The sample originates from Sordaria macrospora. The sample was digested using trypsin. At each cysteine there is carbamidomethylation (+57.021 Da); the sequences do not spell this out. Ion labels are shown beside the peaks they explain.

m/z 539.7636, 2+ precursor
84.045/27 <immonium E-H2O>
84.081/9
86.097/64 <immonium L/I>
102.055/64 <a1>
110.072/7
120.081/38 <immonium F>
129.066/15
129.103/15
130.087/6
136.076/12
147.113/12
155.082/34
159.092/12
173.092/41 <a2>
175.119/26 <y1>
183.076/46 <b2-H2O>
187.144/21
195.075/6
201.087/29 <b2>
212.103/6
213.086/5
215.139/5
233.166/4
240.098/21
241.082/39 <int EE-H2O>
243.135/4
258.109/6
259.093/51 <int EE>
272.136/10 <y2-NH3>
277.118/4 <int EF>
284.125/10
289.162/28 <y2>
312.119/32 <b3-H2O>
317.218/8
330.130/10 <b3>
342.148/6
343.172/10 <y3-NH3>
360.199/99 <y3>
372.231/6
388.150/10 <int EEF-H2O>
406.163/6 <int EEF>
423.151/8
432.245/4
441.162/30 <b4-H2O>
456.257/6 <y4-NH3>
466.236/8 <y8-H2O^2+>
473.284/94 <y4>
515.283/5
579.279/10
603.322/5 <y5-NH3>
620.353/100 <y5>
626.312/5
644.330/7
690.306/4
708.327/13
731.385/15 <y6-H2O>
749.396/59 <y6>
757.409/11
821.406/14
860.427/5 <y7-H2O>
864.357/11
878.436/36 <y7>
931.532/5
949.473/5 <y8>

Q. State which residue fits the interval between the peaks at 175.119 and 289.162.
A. The gap equals 114.043 and corresponds to asparagine (N), which has a residue mass of 114.043.

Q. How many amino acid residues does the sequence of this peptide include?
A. The peptide has 9 residues.

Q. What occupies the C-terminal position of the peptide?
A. Residue: arginine (R).

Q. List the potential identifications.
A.
  EAEEFLANR - 99%

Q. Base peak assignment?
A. The ion observed at m/z 620.353 is y5. It represents the last 5 residues (FLANR), charge 1+.